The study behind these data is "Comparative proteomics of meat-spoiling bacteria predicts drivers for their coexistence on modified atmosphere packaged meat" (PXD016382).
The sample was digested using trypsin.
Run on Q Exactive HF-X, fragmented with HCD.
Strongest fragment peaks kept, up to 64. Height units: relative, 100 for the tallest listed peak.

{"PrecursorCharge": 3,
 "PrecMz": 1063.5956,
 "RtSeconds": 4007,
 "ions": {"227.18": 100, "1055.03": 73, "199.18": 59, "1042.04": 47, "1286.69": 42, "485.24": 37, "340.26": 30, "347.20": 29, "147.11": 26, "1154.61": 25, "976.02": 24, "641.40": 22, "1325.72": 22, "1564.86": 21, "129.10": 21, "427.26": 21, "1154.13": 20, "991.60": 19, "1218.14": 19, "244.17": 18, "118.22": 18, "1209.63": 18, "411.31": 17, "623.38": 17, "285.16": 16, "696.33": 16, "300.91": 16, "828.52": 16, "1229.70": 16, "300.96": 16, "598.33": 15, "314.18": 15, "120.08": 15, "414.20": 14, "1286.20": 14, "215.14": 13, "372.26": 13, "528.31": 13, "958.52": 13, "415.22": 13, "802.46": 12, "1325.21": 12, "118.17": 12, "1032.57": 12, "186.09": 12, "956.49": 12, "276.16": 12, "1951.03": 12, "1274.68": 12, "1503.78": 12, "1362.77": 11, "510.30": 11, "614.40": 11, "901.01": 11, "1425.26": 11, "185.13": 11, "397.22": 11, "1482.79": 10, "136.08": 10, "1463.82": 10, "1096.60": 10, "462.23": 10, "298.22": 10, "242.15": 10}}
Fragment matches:
y1 +K: 147.11
y2 +P: 244.17
y3 +K: 372.26
y5 +LE: 614.40
y7 +TL: 828.52
y8 +Y: 991.60
y11 +EEI: 1362.77
y12 +T: 1463.82
y13 +T: 1564.86
y17: 1951.03
y17^2+: 976.02
y18^2+ +I: 1032.57
y19^2+ +Q: 1096.60
y20^2+ +D: 1154.13
y21^2+ +Q: 1218.14
y22^2+ +L: 1274.68
y23^2+ +T: 1325.21
y25^2+ +AE: 1425.26
b2 +LI: 227.18
b3 +I: 340.26
b4 +A: 411.31
b6 +ET: 641.40
y1-H2O: 129.10
y4-H2O^2+: 242.15
y21-NH3^2+: 1209.63
b6-H2O: 623.38
a2: 199.18
int. IA: 185.13
int. TL: 215.14
int. IIA: 298.22
int. IAE: 314.18
int. DQIG: 414.20
int. IAET: 415.22
int. LQDQ: 485.24
Y immonium: 136.08
y23^2+ isotope: 1325.72
Best match: LIIAETLQDQIGDTLTTEEIYTLLEKPK
Certainty: 99%
Next best: n/a
Molecular formula: C143H238N32O49
Error: +16.7 ppm
Explained intensity: 58%
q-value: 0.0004
Source protein: Arginine--tRNA ligase (argS, A0AAW8RDA5)
Organism: Carnobacterium divergens
Residues the ladder does not order: G12-L15, E18-I20, T22-L23, L24-E25